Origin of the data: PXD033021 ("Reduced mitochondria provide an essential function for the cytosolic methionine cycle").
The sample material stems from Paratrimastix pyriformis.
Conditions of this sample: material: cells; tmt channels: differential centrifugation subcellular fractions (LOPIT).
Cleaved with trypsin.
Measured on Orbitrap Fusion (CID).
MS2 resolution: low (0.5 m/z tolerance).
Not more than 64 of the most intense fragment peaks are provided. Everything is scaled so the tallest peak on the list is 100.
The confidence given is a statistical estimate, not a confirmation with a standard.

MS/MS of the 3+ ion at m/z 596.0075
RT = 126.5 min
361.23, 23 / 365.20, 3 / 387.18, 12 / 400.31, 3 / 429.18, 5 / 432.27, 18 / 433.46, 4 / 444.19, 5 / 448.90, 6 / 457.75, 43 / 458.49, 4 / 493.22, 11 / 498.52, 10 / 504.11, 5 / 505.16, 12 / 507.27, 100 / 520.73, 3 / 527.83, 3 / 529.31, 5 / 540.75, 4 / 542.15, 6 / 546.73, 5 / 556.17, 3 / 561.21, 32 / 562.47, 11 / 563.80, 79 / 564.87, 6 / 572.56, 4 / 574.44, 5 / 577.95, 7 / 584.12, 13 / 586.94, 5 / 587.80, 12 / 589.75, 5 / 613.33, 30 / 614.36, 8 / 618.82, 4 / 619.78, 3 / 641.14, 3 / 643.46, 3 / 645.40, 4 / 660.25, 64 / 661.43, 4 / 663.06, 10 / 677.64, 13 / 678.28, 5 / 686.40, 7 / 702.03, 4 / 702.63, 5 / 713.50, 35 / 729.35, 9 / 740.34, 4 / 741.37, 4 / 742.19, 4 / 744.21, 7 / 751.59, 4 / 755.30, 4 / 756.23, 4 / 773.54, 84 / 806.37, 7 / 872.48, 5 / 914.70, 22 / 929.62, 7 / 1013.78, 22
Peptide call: (tmt)-AVTLDQGVIVEAWR
Estimated confidence: 0.99
Formula: C78[13C]4H133N20[15N]O23
Monoisotopic mass: 1784.9988 Da
Precursor mass error: +1.1 ppm
Share of listed intensity explained: 71%
Backbone bonds with an ion: 10 of 13
Order not shown by the fragments: A1-V2, T3-L4, W13-R14
Assigned peaks:
* 361.23 = y2 +WR
* 432.27 = y3 +A
* 561.21 = y4 +E
* 660.25 = y5 +V
* 773.54 = y6 +I
* 387.18 = y6²⁺
* 872.48 = y7 +V
* 929.62 = y8 +G
* 529.31 = y9²⁺ +Q
* 586.94 = y10²⁺ +D
* 400.31 = b2 +(tmt)-AV
* 729.35 = b5 +TLD
* 914.70 = b7 +QG
* 457.75 = b7²⁺
* 1013.78 = b8 +V
* 507.27 = b8²⁺
* 563.80 = b9²⁺ +I
* 613.33 = b10²⁺ +V
* 713.50 = b12²⁺ +EA
* 498.52 = b8-H2O²⁺
* 433.46 = y3 isotope
* 661.43 = y5 isotope